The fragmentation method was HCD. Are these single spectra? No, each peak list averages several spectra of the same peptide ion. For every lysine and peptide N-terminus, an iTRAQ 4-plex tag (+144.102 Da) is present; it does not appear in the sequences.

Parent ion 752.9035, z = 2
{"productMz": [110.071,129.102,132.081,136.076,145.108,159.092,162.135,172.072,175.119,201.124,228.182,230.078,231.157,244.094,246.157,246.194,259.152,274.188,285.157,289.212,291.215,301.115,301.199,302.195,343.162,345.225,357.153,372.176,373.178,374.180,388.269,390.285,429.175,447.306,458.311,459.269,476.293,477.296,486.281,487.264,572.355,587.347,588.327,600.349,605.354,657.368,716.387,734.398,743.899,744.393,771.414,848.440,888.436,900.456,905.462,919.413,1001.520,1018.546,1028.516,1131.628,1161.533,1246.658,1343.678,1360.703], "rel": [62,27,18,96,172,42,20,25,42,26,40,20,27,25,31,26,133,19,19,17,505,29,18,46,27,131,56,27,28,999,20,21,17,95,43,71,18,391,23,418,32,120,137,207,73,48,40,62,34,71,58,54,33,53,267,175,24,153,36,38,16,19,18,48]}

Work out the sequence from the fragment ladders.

Precursor neutral mass is 1503.792 Da (m/z 752.9035, charge state 2+).

From a start of water plus a proton (19.018), the y ions read from the C-terminal end:
y1 291.215: +272.197 = K(+144.10)
y2 477.296: +186.081 = W
y3 605.354: +128.058 = Q
y4 734.398: +129.044 = E
y5 848.440: +114.042 = N
y6 905.462: +57.022 = G
y7 1018.546: +113.084 = L/I
y8 1131.628: +113.082 = L/I
y9 1246.658: +115.030 = D
Last y -> MH+ (whole peptide): 258.14 = N with the terminal +144.10

The b-ion series, read from the N-terminus, with a start of 1.007 (one proton):
b1 259.152: +258.145 = N with the terminal +144.10
b2 374.180: +115.028 = D
b3 487.264: +113.084 = L/I
b4 600.349: +113.085 = L/I
b5 657.368: +57.019 = G
b6 771.414: +114.046 = N
b7 900.456: +129.042 = E
b8 1028.516: +128.060 = Q
Difference between MH+ less water and the last b ion: 458.27 = a gap consistent with K(+144.10) + W

NDILGNEQWK, calculated mass 1503.793 Da, is the peptide that was matched. The steps do not tell L from I, so the letters chosen there are not shown by the ladders.

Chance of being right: 99%
Fragment ions: 291.215 y1, 477.296 y2, 605.354 y3, 734.398 y4, 848.440 y5, 905.462 y6, 1018.546 y7, 1131.628 y8, 1246.658 y9, 259.152 b1, 374.180 b2, 487.264 b3, 600.349 b4, 657.368 b5, 771.414 b6, 900.456 b7, 1028.516 b8, 274.188 y1-NH3, 587.347 y3-H2O, 588.327 y3-NH3, 716.387 y4-H2O, 888.436 y6-NH3, 1001.520 y7-NH3, 357.153 b2-NH3, 231.157 a1, 459.269 a3, 572.355 a4, 743.899 precursor-H2O^2, 744.393 precursor-NH3^2, 172.072 GN internal, 244.094 NE internal, 285.157 LGN internal, 301.115 GNE internal, 429.175 GNEQ internal, 159.092 imm(W), 145.108 intact tag